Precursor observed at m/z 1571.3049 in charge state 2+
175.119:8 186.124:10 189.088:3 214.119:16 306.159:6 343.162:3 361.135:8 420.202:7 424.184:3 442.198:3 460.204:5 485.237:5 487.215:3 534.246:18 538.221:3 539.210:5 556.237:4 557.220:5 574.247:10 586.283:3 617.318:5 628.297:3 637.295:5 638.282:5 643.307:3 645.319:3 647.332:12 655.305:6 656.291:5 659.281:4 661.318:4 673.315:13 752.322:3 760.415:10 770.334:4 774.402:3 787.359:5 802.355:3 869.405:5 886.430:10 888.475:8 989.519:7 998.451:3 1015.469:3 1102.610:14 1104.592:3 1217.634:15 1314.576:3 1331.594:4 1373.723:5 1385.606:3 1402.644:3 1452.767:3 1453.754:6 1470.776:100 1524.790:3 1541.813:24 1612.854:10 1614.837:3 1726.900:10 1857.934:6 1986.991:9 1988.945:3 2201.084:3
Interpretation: LRNVSTGDVNVEMNAAPGVDLTQLLNNMR, 0.99
Mods: none; Monoisotopic mass: 3140.5707 Da; Precursor mass error: +7.8 ppm; Cleavages seen: 17 of 28; Protein match: Keratin, type I cytoskeletal 10 (KRT10, P13645); Taxon: Homo sapiens; Peptide ends: one end was not made by the enzyme; Order not shown by the fragments: L1-V11, G18-V19
Fragment assignments:
175.12  y1
186.12  int NV-28
189.09  int ST
214.12  int NV
306.16  y2
343.16  int NVE
361.14  int STGD
420.20  y3
534.25  y4
647.33  y5
760.42  y6
888.48  y7
989.52  y8
1102.61  y9
1217.63  y10
1373.72  y12
1452.77  y13-18
1453.75  y13-17
1470.78  y13
1524.79  y14-17
1541.81  y14
1612.85  y15
1726.90  y16
1857.93  y17
1986.99  y18

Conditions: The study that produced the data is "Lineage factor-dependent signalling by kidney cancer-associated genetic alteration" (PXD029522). The biological material was derived from Homo sapiens. Sample details: material: cells; health: clear cell renal cell carcinoma; treatment: anti-HIF2A pull-down. Proteins were subjected to digestion with trypsin. Instrument and fragmentation method: Q Exactive, HCD.